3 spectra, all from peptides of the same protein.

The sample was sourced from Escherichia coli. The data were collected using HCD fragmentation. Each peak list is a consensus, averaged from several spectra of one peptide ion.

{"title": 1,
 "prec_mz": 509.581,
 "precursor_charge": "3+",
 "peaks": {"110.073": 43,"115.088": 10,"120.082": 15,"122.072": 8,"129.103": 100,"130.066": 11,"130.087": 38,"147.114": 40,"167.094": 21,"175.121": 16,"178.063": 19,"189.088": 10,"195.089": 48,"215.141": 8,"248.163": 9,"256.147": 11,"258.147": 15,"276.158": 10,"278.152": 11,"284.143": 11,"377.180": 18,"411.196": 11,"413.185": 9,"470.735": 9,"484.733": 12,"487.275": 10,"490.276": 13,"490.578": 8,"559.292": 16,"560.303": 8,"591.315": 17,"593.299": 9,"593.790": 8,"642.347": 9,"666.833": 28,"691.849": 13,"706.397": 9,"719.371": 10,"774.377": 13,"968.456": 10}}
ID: GHFGREHFPWEK (near certain, 99%)
Interpreted peaks:
147.114 y1
276.158 y2
559.292 y4
593.299 y9(2+)
666.833 y10(2+)
490.578 y11(3+)
195.089 b2
411.196 b7(2+)
968.456 b8
484.733 b8(2+)
129.103 y1-H2O
130.087 y1-NH3
258.147 y2-H2O
167.094 a2
256.147 internal PW-CO
284.143 internal PW
413.185 internal PWE
110.073 imm. H
120.082 imm. F
560.303 y4 13C

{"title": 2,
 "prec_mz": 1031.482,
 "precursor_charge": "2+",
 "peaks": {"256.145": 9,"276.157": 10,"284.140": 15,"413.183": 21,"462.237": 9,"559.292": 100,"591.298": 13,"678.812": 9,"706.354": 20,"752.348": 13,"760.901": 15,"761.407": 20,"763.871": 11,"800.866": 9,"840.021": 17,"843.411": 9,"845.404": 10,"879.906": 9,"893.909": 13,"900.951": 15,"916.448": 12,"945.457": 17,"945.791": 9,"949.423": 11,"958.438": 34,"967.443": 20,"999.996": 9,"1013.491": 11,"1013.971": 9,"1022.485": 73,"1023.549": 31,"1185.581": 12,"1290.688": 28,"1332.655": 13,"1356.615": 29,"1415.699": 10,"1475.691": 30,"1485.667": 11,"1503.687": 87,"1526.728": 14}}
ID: ETAAYGHFGREHFPWEK (near certain, 99%)
Interpreted peaks:
276.157 y2
462.237 y3
559.292 y4
706.354 y5
843.411 y6
1185.581 y9
1332.655 y10
1526.728 y12
763.871 y12(2+)
845.404 y13(2+)
916.448 y15(2+)
1356.615 b12
678.812 b12(2+)
1503.687 b13
752.348 b13(2+)
800.866 b14(2+)
893.909 b15(2+)
958.438 b16(2+)
1485.667 b13-H2O
949.423 b16-H2O(2+)
1475.691 a13
1022.485 parent-H2O(2+)
256.145 internal PW-CO
284.140 internal PW
413.183 internal PWE

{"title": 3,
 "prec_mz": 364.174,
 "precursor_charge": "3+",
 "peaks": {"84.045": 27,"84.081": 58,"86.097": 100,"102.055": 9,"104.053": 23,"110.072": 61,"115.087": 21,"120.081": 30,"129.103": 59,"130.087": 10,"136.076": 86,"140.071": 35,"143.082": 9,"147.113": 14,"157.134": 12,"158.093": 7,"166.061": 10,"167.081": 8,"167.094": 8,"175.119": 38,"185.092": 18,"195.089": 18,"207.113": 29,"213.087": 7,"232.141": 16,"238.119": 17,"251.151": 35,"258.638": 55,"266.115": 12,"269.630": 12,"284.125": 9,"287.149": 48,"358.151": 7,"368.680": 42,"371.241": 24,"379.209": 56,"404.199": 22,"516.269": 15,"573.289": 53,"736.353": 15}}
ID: E[Glu->pyro-Glu]TAAYGHFGR (near certain, 99%)
Interpreted peaks:
175.119 y1
232.141 y2
379.209 y3
516.269 y4
258.638 y4(2+)
573.289 y5
287.149 y5(2+)
736.353 y6
368.680 y6(2+)
404.199 y7(2+)
213.087 b2
284.125 b3
158.093 y1-NH3
266.115 b3-H2O
84.045 a1
185.092 a2
115.087 internal AA-CO
143.082 internal AA
167.094 internal GH-CO
195.089 internal GH
358.151 internal YGH
110.072 imm. H
120.081 imm. F
136.076 imm. Y

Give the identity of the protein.
S-adenosylmethionine synthase (metK, P0A817).

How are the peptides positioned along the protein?
ETAAYGHFGR (354-363), ETAAYGHFGREHFPWEK (354-370), GHFGREHFPWEK (359-370).

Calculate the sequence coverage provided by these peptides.
17 of 384 residues (4%).